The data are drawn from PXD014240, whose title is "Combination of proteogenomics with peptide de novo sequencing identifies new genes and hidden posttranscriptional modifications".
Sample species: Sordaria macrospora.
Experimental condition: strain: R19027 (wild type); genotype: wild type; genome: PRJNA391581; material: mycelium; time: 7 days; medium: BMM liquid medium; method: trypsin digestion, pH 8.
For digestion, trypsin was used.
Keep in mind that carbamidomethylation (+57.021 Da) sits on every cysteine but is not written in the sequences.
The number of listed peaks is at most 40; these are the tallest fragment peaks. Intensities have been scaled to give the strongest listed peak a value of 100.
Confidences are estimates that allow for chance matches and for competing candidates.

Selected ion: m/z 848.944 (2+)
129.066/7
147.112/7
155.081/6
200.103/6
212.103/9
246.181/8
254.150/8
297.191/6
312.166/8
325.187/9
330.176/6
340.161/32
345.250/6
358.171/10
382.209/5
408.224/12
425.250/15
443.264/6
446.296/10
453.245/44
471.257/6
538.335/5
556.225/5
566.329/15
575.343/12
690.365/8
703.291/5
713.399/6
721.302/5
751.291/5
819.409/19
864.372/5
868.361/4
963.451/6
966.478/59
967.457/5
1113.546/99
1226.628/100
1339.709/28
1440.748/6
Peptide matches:
1. GAAGTILFFEDETVVK | high
Calculated monoisotopic mass: 1695.8720 Da
Intensity explained: 80%
Backbone bonds with an ion: 14 of 15
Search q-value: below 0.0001
Residues whose order the peaks leave open: G1-A2
Annotation:
129.066 → b2
147.112 → y1
200.103 → b3
246.181 → y2
330.176 → a5
340.161 → b5-H2O
345.250 → y3
358.171 → b5
443.264 → a6
446.296 → y4
453.245 → b6-H2O
471.257 → b6
566.329 → b7-H2O
575.343 → y5
690.365 → y6
713.399 → b8-H2O
819.409 → y7
966.478 → y8
1113.546 → y9
1226.628 → y10
1339.709 → y11
1440.748 → y12